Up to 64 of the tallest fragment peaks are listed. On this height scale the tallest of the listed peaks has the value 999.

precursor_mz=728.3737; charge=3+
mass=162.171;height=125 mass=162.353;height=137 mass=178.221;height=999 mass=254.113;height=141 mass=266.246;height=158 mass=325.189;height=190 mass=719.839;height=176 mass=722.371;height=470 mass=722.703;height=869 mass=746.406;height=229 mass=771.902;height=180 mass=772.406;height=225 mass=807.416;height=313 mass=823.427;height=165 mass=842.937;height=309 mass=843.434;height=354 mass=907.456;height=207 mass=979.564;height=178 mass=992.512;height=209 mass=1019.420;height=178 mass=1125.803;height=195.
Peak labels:
m/z 746.406: y7
m/z 771.902: y14++
m/z 807.416: y15++
m/z 842.937: y16++
m/z 907.456: y17++
m/z 992.512: y19++
m/z 722.371: p-H2O+++
m/z 722.703: p-NH3+++
m/z 772.406: y14++ M+1
m/z 843.434: y16++ M+1
Best candidate: QAGLEAAAK[+114.0429]ATSSHPNSTSLK
Match probability: 0.85
Formula: C90H151N29O34; Monoisotopic mass: 2182.0978 Da; Cleavages seen: 6 of 20; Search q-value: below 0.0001; Measured neutral mass: 2182.099 Da

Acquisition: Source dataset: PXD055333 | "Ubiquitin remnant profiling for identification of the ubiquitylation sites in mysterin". The sample was prepared from Homo sapiens. The sample: strain: HEK293T; material: cells; genotype: mysterin wild type overexpression; extract: K-ε-GG ubiquitin remnant peptide enrichment. Digestion was done with trypsin. Instrument: Orbitrap Fusion Lumos; fragmentation: HCD.